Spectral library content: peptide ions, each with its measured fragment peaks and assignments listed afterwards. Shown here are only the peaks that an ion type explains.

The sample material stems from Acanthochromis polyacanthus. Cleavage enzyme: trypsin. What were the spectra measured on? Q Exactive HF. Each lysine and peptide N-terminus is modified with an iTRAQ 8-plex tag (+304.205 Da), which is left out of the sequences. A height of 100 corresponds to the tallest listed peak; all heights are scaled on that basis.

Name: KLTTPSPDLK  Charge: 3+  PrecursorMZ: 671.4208
305.2104 63 <intact tag>
369.2574 13 <b1 2+>
425.7995 7 <b2 2+>
433.3030 8 <y1-H2O>
451.3157 100 <y1>
564.3995 79 <y2>
679.4238 11 <y3>
737.5065 26 <b1>
776.4845 56 <y4>
850.5900 9 <b2>
863.5108 8 <y5>
960.5583 64 <y6>
Conf.: 99%

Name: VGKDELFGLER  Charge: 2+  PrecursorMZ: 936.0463
112.0870 11 <R-NH3 immonium>
175.1189 100 <y1>
304.1619 7 <y2>
305.2099 49 <intact tag>
376.2880 13 <a1>
404.2788 92 <b1>
461.2998 11 <b2>
474.2672 21 <y4>
621.3344 14 <y5>
734.4171 32 <y6>
845.4539 12 <y7-H2O>
863.4631 56 <y7>
893.5947 7 <b3>
927.5420 7 <parent-NH3 2+>
978.4916 16 <y8>
1008.6263 29 <b4>
1137.6631 7 <b5>
1467.8102 37 <y10>
Conf.: 99%

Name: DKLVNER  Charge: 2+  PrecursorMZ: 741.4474
112.0873 12 <R-NH3 immonium>
175.1188 100 <y1>
304.1628 11 <y2>
418.2039 15 <y3>
420.2373 53 <b1>
517.2756 10 <y4>
531.8330 9 <y6 2+>
630.3500 21 <y5>
732.9380 9 <parent-NH3 2+>
852.5370 10 <b2>
965.6297 7 <b3>
1062.6519 37 <y6>
1307.7834 9 <b6>
Conf.: 99%

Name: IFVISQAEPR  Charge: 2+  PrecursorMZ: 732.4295
101.0715 3 <Q immonium>
112.0870 4 <R-NH3 immonium>
158.0921 4 <y1-NH3>
175.1193 23 <y1>
216.0965 2 <int SQ>
254.1607 2 <y2-H2O>
255.1457 22 <y2-NH3>
272.1714 100 <y2>
360.2289 3 <int FVI>
390.2993 14 <a1>
418.2943 66 <b1>
472.2495 2 <y4>
537.3722 4 <a2>
565.3639 20 <b2>
600.3090 3 <y5>
664.4305 14 <b3>
687.3419 16 <y6>
777.5086 8 <b4>
800.4242 15 <y7>
899.5006 14 <y8>
1046.5641 56 <y9>
1192.6833 3 <b8>
Conf.: 99%

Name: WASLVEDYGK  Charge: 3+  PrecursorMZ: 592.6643
102.0549 11 <E immonium>
136.0757 100 <Y immonium>
159.0909 5 <W immonium>
305.2102 31 <intact tag>
451.3162 45 <y1>
491.2886 25 <b1>
508.3371 66 <y2>
562.3300 17 <b2>
631.3472 37 <b3-H2O>
649.3565 38 <b3>
671.4018 19 <y3>
744.4359 16 <b4-H2O>
762.4387 32 <b4>
786.4261 10 <y4>
861.5125 10 <b5>
1105.5750 9 <b7>
Conf.: 99%